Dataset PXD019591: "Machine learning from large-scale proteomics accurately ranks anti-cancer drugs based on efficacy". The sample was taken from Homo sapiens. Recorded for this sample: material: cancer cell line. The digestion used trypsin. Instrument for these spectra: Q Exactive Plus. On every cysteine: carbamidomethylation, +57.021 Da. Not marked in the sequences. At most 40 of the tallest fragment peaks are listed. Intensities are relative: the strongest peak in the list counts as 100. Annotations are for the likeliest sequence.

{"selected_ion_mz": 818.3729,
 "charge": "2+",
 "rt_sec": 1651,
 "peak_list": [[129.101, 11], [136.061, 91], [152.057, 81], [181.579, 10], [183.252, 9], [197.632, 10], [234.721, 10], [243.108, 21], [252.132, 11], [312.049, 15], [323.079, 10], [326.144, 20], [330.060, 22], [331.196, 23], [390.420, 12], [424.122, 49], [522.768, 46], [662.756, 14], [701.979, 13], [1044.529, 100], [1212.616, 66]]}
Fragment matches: 331.196 y(3) | 1044.529 y(11) | 522.768 y(11)^2 | 1212.616 y(13) | 243.108 b(2) | 424.122 b(3) | 129.101 y(1)-18 | 326.144 b(3)-98
Shortlist:
- NQT(ph)PAPSAAQTSAPSK 90%
Calculated mass: 1634.7301 Da
Precursor error: +0.7 ppm
Explained intensity: 52%
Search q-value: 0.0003
From protein: Disco-interacting protein 2 homolog B (DIP2B, Q9P265)
Position in protein: 69-84